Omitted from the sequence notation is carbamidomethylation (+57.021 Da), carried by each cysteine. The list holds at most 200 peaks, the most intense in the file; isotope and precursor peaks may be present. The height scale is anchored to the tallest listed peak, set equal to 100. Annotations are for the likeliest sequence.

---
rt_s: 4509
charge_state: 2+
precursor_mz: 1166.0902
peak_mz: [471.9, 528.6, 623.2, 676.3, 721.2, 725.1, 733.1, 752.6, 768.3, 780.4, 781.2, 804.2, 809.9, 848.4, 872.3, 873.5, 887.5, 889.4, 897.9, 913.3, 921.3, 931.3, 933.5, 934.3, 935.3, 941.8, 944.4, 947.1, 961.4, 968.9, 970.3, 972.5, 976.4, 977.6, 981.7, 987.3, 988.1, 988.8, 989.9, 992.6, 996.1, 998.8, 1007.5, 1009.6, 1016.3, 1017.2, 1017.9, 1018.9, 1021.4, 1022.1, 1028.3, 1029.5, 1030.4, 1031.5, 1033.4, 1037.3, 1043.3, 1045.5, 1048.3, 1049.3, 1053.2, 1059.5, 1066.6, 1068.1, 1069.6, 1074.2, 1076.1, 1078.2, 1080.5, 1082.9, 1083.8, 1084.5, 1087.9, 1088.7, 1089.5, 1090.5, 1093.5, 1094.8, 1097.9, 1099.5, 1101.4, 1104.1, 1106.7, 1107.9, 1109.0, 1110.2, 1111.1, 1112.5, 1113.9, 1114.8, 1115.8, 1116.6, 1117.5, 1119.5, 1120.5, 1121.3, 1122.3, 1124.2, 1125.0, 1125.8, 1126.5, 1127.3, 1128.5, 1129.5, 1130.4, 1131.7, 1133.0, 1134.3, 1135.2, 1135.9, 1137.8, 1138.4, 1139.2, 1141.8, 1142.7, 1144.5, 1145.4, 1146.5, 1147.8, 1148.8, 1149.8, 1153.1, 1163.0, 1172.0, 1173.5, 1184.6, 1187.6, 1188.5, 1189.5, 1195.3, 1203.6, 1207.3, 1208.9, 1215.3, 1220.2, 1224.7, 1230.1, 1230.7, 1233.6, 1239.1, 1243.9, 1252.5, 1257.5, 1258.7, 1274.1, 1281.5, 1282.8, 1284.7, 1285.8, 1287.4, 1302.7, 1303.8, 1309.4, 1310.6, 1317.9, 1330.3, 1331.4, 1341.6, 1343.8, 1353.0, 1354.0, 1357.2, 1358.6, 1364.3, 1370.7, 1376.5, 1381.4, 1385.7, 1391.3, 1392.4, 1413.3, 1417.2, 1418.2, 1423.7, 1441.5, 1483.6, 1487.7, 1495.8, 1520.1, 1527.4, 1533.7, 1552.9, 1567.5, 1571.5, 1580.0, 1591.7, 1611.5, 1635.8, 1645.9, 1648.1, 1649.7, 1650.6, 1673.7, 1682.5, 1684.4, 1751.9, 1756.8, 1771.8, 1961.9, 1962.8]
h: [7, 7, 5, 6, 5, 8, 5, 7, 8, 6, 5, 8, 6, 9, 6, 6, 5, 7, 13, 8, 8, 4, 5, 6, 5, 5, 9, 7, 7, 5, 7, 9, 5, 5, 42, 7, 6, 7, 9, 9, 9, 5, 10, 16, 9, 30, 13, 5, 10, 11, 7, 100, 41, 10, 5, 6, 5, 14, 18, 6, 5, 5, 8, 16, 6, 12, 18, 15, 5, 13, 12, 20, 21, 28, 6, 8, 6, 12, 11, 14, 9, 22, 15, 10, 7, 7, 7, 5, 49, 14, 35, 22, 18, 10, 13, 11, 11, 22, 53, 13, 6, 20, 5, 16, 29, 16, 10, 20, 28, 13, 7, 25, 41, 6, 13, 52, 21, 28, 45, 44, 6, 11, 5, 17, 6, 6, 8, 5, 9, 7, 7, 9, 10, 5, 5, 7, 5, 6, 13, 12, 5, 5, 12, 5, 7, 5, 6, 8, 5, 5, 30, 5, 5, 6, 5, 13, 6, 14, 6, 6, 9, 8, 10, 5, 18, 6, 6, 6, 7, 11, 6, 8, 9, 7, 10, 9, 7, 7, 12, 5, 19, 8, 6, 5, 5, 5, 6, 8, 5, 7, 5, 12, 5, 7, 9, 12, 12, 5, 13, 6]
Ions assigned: 780.4: b8-H2O, 804.2: y7, 933.5: a9, 944.4: b9-NH3, 961.4: b9, 981.7: y17++, 1017.2: y18++, 1029.5: y9, 1030.4: y9 isotope, 1126.5: y10-H2O, 1144.5: y10, 1145.4: y10 isotope, 1187.6: b11, 1188.5: b11 isotope, 1257.5: y11, 1258.7: y11 isotope, 1284.7: b12-H2O, 1302.7: b12, 1303.8: b12 isotope, 1370.7: y12, 1533.7: y13, 1751.9: y15, 1756.8: b16, 1961.9: y17, 1962.8: y17 isotope
Rank 1: NAIAPLSMYLLDPQTQSQQGR [99%]
PTMs: none | Formula: C100H163N29O33S | Monoisotopic mass: 2330.1689 Da | Precursor mass error: -1.3 ppm

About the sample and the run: Proteins were digested with trypsin. Fragmentation = CID. Fragments were measured at unit resolution, so match them within 0.5 m/z.